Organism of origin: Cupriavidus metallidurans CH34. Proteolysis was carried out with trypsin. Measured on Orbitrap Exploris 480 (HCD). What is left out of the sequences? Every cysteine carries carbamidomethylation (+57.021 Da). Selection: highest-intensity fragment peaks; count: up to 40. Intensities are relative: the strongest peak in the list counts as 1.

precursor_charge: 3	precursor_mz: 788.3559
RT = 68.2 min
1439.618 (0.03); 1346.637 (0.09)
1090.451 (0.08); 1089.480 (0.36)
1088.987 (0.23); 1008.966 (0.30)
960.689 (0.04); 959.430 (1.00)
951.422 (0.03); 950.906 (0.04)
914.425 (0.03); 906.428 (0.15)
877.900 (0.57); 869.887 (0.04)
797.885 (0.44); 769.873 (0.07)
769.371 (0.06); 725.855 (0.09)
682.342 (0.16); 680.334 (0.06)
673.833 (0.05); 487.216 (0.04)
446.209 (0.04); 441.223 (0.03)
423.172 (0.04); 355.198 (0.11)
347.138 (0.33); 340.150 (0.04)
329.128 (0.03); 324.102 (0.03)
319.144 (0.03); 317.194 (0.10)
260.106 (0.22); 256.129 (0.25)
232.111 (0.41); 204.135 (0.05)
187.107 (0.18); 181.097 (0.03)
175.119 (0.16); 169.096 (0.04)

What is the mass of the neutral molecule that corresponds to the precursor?
2362.046 Da, i.e. (m/z − 1.00728) × 3.

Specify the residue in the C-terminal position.
It is arginine (R).

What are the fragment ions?
y1 +R 175.119, y3 +AA 317.194, y6 +YAE 680.334, y8 +PE 906.428, y12(2+) 682.342, y13(2+) +S 725.855, y14(2+) +S 769.371, y15(2+) +G 797.885, y16(2+) +C 877.900, y18(2+) +VY 1008.966, y19(2+) +C 1088.987, b2 +SV 187.107, b3 +C 347.138, b4 +V 446.209, b17(2+) 959.430, y12-NH3 1346.637, y12-NH3(2+) 673.833, b2-H2O 169.096, b3-H2O 329.128, b13-H2O 1439.618, b17-NH3(2+) 950.906, a3 319.144, VC-CO internal 232.111, VC internal 260.106, YC internal 324.102, CVY internal 423.172, y14(2+) iso1 769.873, y19(2+) iso1 1089.480

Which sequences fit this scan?
SVCVYCGSSPGFRPEYAEAAR
Certainty: almost certain

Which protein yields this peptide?
Cytokinin riboside 5'-monophosphate phosphoribohydrolase (Rmet_0902, Q1LPY8), residues 3 to 23.